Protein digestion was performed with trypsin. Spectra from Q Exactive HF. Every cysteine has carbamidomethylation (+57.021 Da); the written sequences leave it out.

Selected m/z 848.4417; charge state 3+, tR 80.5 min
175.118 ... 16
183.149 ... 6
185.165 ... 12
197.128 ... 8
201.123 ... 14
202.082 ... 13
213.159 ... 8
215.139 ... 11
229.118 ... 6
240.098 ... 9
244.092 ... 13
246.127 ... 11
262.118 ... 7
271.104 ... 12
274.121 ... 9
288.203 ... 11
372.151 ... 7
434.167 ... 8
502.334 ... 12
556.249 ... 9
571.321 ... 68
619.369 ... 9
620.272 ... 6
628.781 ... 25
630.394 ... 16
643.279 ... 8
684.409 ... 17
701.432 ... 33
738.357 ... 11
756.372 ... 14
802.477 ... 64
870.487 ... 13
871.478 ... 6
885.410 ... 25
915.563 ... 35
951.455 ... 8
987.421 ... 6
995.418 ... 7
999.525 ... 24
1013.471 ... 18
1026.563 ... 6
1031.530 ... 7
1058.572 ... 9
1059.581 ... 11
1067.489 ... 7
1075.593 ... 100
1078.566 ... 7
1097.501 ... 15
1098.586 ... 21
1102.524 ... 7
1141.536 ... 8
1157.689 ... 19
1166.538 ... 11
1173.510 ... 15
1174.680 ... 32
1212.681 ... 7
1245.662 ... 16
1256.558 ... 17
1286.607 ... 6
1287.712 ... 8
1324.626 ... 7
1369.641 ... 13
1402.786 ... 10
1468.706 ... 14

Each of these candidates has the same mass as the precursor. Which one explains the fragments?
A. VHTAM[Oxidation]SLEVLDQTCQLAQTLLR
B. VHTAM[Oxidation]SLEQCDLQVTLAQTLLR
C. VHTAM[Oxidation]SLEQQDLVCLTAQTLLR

Option: C; peptide: VHTAM[Oxidation]SLEQQDLVCLTAQTLLR. The matched b and y ions number 9 for A, 12 for B and 19 for C.

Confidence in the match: probable
Assigned peaks: 175.118 = y1; 185.165 = LV-CO internal; 197.128 = LT-H2O internal; 201.123 = SL internal; 213.159 = LV internal; 215.139 = LT internal; 229.118 = DL internal; 244.092 = QD internal; 246.127 = CL-CO internal; 274.121 = CL internal; 288.203 = y2; 372.151 = QQD internal; 502.334 = y4; 556.249 = b5; 620.272 = b11-NH3²⁺; 628.781 = b11²⁺; 630.394 = y5; 643.279 = b6; 684.409 = y6-NH3; 701.432 = y6; 738.357 = b7-H2O; 756.372 = b7; 802.477 = y7; 885.410 = b8; 915.563 = y8; 1013.471 = b9; 1058.572 = y9-NH3; 1059.581 = y9-NH3 M+1; 1075.593 = y9; 1141.536 = b10; 1256.558 = b11; 1369.641 = b12; 1402.786 = y12; 1468.706 = b13
Another precursor seems to contribute: NSSYFVEWIPNNVK (2+), giving 202.082 = b2; 571.321 = y5; 870.487 = y7; 999.525 = y8; 1098.586 = y9; 1245.662 = y10